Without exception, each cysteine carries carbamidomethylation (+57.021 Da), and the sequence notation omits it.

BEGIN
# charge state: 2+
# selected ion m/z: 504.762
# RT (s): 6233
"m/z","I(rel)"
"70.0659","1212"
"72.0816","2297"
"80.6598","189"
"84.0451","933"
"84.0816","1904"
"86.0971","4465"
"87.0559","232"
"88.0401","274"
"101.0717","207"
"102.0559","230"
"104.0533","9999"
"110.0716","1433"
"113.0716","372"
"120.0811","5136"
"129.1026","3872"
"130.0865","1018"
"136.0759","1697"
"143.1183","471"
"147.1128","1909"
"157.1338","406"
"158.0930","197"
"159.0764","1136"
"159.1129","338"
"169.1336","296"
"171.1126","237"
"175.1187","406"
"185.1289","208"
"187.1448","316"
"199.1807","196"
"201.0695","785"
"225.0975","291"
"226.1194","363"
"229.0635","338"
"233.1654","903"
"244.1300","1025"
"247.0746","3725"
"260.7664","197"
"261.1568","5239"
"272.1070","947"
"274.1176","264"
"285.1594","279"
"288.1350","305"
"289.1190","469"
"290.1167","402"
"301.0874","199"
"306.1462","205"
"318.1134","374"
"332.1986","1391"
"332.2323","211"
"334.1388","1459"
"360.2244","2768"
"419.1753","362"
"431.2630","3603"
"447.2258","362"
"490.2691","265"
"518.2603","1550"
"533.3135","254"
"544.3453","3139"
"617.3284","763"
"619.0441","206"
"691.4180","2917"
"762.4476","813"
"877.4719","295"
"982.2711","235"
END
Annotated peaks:
72.08: V immonium
84.08: K-NH3 immonium
86.10: L/I immonium
87.06: N immonium
104.05: M immonium
120.08: F immonium
129.10: y1-H2O
130.09: y1-NH3
143.12: internal AV-CO
147.11: y1
157.13: internal LA-CO
171.11: internal AV
185.13: internal LA
229.06: b2-H2O
244.13: y2-NH3
247.07: b2
261.16: y2
290.12: a3
301.09: b3-NH3
318.11: b3
332.20: internal AFL
334.14: internal N[+0.9840]AF
360.22: y3
431.26: y4
447.23: internal N[+0.9840]AFL
544.35: y5
691.42: y6
762.45: y7
877.47: y8
Leading candidate: MN[+0.9840]AFLAVNK, firm, 99%
PTMs: deamidation on N2
Elemental formula: C45H73N11O13S
Explained intensity: 77%
Bond coverage: 8 of 8
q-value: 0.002
Protein's organism: Helicobacter pylori
Stretches of unproven order: none

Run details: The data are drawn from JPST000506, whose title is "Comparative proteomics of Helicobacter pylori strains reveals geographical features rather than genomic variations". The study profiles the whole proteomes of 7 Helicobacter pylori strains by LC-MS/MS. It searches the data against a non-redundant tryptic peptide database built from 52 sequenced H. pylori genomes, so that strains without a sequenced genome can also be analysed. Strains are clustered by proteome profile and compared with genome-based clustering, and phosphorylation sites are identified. Recorded for this sample: organism: Helicobacter pylori. Peptides were generated by digestion with trypsin.